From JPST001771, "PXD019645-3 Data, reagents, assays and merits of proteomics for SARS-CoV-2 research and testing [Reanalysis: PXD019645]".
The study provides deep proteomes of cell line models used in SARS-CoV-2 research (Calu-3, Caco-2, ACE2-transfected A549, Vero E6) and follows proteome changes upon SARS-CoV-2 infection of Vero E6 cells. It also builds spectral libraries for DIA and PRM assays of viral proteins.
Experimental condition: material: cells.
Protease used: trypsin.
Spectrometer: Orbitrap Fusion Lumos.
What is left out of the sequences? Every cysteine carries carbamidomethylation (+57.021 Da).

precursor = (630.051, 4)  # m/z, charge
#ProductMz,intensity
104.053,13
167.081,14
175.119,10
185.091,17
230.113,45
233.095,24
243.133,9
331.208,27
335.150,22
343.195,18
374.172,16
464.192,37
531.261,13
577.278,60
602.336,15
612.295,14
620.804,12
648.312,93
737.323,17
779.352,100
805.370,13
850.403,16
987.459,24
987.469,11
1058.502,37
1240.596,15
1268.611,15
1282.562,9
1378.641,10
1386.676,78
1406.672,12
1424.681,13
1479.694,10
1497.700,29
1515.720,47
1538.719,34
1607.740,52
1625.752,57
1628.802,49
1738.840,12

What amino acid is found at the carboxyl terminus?
Arginine, i.e. R.

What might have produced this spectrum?
TQLYNKPHEEPSNSLMAIECR (0.99)

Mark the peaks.
imm M (104.053), int(PS-18) (167.081), y1 (175.119), int(PS) (185.091), b2 (230.113), int(IE) (243.133), y2 (335.150), b3 (343.195), y3 (464.192), y4 (577.278), b10^2 (620.804), y5 (648.312), y6 (779.352), b10 (1240.596), b12-18 (1406.672), b12 (1424.681), b13 (1538.719), b14-18 (1607.740), b14 (1625.752), b15 (1738.840)

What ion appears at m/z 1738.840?
The signal at m/z 1738.840 is annotated b15: the first 15 residues (TQLYNKPHEEPSNSL), charge 1+.

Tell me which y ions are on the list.
y1, y2, y3, y4, y5 and y6.

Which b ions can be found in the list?
b2, b3, b10, b12, b13, b14 and b15.